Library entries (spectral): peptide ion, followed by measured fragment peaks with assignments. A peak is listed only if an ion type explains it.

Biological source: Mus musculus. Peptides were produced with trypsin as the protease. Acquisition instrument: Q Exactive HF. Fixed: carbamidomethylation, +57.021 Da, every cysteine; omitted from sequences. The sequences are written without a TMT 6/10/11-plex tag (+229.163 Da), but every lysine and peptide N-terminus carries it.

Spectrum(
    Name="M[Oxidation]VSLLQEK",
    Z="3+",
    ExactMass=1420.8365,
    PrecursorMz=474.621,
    peaks=[(101.0714, 159, "Imm-Q"), (230.1705, 573, "whole tag"), (242.1497, 37, "internal LQ"), (244.1580, 79, "y2-H2O²⁺"), (308.1870, 252, "y3-H2O²⁺"), (358.2626, 23, "y1-H2O"), (376.2760, 999, "y1"), (377.2059, 459, "b1"), (412.2768, 227, "b2-CH4SO"), (448.2810, 87, "a2"), (476.2750, 356, "b2"), (487.3064, 192, "y2-H2O"), (499.3083, 746, "b3-CH4SO"), (505.3191, 803, "y2"), (535.3123, 106, "a3"), (545.2965, 264, "b3-H2O"), (563.3072, 842, "b3"), (612.3924, 410, "b4-CH4SO"), (615.3686, 70, "y3-H2O"), (616.3512, 491, "y3-NH3"), (633.3779, 397, "y3"), (648.3991, 190, "a4"), (658.3801, 168, "b4-H2O"), (676.3908, 512, "b4"), (725.4791, 87, "b5-CH4SO"), (746.4586, 30, "y4"), (789.4736, 21, "b5")]
)
Confidence: high, 99%

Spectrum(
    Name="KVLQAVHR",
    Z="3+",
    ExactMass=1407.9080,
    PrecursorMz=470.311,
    peaks=[(101.0713, 29, "Imm-Q"), (110.0718, 999, "Imm-H"), (112.0874, 92, "Imm-R-NH3"), (158.0926, 106, "y1-NH3"), (175.1191, 758, "y1"), (230.1704, 972, "whole tag"), (294.2179, 285, "b1²⁺"), (295.1520, 155, "y2-NH3"), (312.1783, 38, "y2"), (343.7523, 95, "b2²⁺"), (400.2951, 209, "b3²⁺"), (411.2453, 34, "y3"), (464.3235, 632, "b4²⁺"), (482.2850, 113, "y4"), (499.8419, 386, "b5²⁺"), (549.3758, 94, "b6²⁺"), (587.4308, 47, "b1"), (610.3426, 113, "y5"), (686.4940, 30, "b2"), (706.4009, 40, "y6-NH3"), (723.4278, 121, "y6"), (799.5870, 29, "b3"), (822.4945, 107, "y7"), (927.6403, 97, "b4"), (998.6780, 40, "b5")]
)
Confidence: high, 99%

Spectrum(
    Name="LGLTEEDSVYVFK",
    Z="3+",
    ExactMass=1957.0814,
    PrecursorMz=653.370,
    peaks=[(102.0555, 296, "Imm-E"), (120.0811, 431, "Imm-F"), (136.0759, 864, "Imm-Y"), (227.0665, 78, "internal ED-H2O"), (230.1704, 928, "whole tag"), (235.1444, 189, "internal VY-CO"), (245.0769, 99, "internal ED"), (263.1392, 433, "internal VY"), (315.2597, 80, "a1"), (343.2545, 152, "b1"), (376.2760, 999, "y1"), (400.2764, 227, "b2"), (485.3659, 112, "a3"), (513.3608, 382, "b3"), (523.3448, 994, "y2"), (596.3984, 93, "b4-H2O"), (614.4077, 287, "b4"), (622.4135, 367, "y3"), (743.4517, 424, "b5"), (785.4764, 279, "y4"), (872.4943, 138, "b6"), (987.5220, 448, "b7"), (1046.5549, 88, "a8"), (1056.5424, 431, "b8-H2O"), (1074.5516, 286, "b8")]
)
Confidence: high, 99%

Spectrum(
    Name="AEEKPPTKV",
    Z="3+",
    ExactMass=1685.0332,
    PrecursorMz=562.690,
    peaks=[(230.1705, 999, "whole tag"), (273.2124, 106, "a1"), (301.2076, 125, "b1"), (402.2560, 68, "a2"), (430.2508, 171, "b2"), (458.7792, 150, "b4²⁺"), (475.3450, 90, "y2"), (507.3059, 44, "b5²⁺"), (531.2971, 102, "a3"), (558.3837, 21, "y3-H2O"), (559.2929, 214, "b3"), (564.3830, 55, "y6²⁺"), (576.3926, 51, "y3"), (606.3589, 23, "b7²⁺"), (653.4189, 43, "internal KPPT"), (673.4457, 225, "y4"), (693.4244, 47, "y8²⁺"), (770.4981, 632, "y5"), (916.5501, 51, "b4")]
)
Confidence: high, 99%